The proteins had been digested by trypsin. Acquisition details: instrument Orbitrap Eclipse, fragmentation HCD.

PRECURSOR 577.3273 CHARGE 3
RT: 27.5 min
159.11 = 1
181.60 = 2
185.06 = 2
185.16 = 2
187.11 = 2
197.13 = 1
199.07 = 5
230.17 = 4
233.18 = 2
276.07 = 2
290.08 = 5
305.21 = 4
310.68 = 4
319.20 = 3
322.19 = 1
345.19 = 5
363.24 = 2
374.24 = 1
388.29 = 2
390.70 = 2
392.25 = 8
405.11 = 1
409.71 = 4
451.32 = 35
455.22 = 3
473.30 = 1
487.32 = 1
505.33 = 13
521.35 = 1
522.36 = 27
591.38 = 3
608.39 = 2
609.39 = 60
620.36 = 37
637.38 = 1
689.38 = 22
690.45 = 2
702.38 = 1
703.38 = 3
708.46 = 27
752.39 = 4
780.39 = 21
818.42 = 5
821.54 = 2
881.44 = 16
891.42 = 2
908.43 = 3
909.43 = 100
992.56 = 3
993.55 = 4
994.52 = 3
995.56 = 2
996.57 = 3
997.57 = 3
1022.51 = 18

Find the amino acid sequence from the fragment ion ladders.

For precursor m/z 577.3273 and charge 3+: neutral mass 1728.960 Da.

Reading the y ions from the C-terminus, with water plus a proton (19.018) as the start:
y1 451.32: +432.30 = K(+304.21)
y2 522.36: +71.04 = A
y3 609.39: +87.03 = S
y4 708.46: +99.07 = V
y5 821.54: +113.08 = L/I
End of the y ladder to MH+: 908.43 = unidentified residues

Here is the b series, read from the N-terminus and starting from a proton (1.007):
b1 392.25: +391.24 = S with the terminal +304.21
b2 505.33: +113.08 = L/I
b3 620.36: +115.03 = D
b4 780.39: +160.03 = C(+57.02)
b5 909.43: +129.04 = E
b6 1022.51: +113.08 = L/I

The peptide comes out as [TMTpro]-SLDC[Carbamidomethyl]EIVSAK[TMTpro], calculated mass 1728.958 Da. Telling L from I takes more than these masses.

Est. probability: 0.99
Peak labels:
b5 909.43
y3 609.39
b3 620.36
y1 451.32
y2 522.36
y4 708.46
b4 780.39
b6 1022.51
a5 881.44
b2 505.33
b1 392.25
C[Carbamidomethyl]E internal 290.08
a4 752.39
whole tag 305.21
a6 994.52
y3-H2O 591.38
y5 821.54
VS internal 187.11
y4-H2O 690.45
DC[Carbamidomethyl] internal 276.07
b5-H2O 891.42
DC[Carbamidomethyl]E internal 405.11
VS-CO internal 159.11
b2-H2O 487.32